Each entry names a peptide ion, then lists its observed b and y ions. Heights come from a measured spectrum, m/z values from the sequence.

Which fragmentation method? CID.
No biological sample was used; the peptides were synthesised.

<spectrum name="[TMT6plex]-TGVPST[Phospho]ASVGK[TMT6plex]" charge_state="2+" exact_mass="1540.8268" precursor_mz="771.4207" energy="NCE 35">
<mz_array>331.218 376.276 388.239 433.297 479.744 487.308 532.366 577.805 584.361 619.398 671.393 690.435 852.407 871.449 923.444 958.481 1010.476 1055.534 1109.544 1154.602 1166.566 1211.623</mz_array>
<intensity_array>60 120 200 220 20 999 110 20 160 230 80 879 30 30 20 270 20 539 30 20 40 50</intensity_array>
<label>"b1" "y1" "b2" "y2" "y7++" "b3" "y3" "y9++" "b4" "y4" "b5" "y5" "b6" "y6" "b7" "y7" "b8" "y8" "b9" "y9" "b10" "y10"</label>
</spectrum>

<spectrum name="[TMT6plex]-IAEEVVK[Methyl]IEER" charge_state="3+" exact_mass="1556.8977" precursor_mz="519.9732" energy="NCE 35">
<mz_array>175.119 304.162 343.254 344.703 394.237 414.291 433.204 443.771 506.816 508.293 543.334 546.288 563.358 572.814 608.333 627.879 672.377 688.399 692.400 771.445 787.467 870.513 886.536</mz_array>
<intensity_array>130 509 50 90 100 60 90 320 20 230 210 290 180 20 100 999 450 190 360 290 70 240 10</intensity_array>
<label>"y1" "y2" "b1" "y5++" "y6++" "b2" "y3" "y7++" "b7++" "y8++" "b3" "y4" "b8++" "y9++" "y10++" "b9++" "b4" "y5" "b10++" "b5" "y6" "b6" "y7"</label>
</spectrum>

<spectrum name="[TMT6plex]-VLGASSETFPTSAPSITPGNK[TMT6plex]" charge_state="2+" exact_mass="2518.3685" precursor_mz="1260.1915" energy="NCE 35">
<mz_array>376.276 442.323 490.319 499.344 547.340 570.381 644.393 651.367 657.413 744.445 745.441 858.525 873.488 945.557 974.536 975.505 1042.609 1113.646 1121.604 1200.679 1218.657 1301.726 1319.704 1398.779 1406.736 1477.774 1545.847 1574.826 1646.895 1774.943 1775.938 1875.990 1950.002</mz_array>
<intensity_array>263 79 39 53 26 118 565 13 118 66 263 39 329 53 500 118 539 118 999 53 26 53 131 408 184 618 66 26 53 223 223 276 26</intensity_array>
<label>"y1" "b2" "y2" "b3" "y3" "b4" "y4" "y11++" "b5" "b6" "y5" "y6" "b7" "y7" "b8" "y17++" "y8" "y9" "b9" "y10" "b10" "y11" "b11" "y12" "b12" "b13" "y13" "b14" "y14" "b16" "y15" "b17" "y17"</label>
</spectrum>

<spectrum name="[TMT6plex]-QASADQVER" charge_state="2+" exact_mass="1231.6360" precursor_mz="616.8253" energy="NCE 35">
<mz_array>175.119 304.162 358.229 359.180 402.696 403.230 429.266 516.298 531.289 587.335 646.315 702.362 717.353 804.385 830.421 875.422 929.489 1058.532</mz_array>
<intensity_array>40 30 160 30 10 20 110 110 839 210 30 999 30 130 160 260 150 230</intensity_array>
<label>"y1" "y2" "b1" "y6++" "y7++" "y3" "b2" "b3" "y4" "b4" "y5" "b5" "y6" "y7" "b6" "y8" "b7" "b8"</label>
</spectrum>

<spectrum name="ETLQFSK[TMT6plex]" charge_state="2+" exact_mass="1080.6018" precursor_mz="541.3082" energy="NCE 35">
<mz_array>231.098 344.182 369.721 376.276 426.263 463.308 472.240 476.787 610.376 619.309 706.341 738.435 851.519</mz_array>
<intensity_array>20 30 80 380 120 999 100 20 579 180 60 120 50</intensity_array>
<label>"b2" "b3" "y4++" "y1" "y5++" "y2" "b4" "y6++" "y3" "b5" "b6" "y4" "y5"</label>
</spectrum>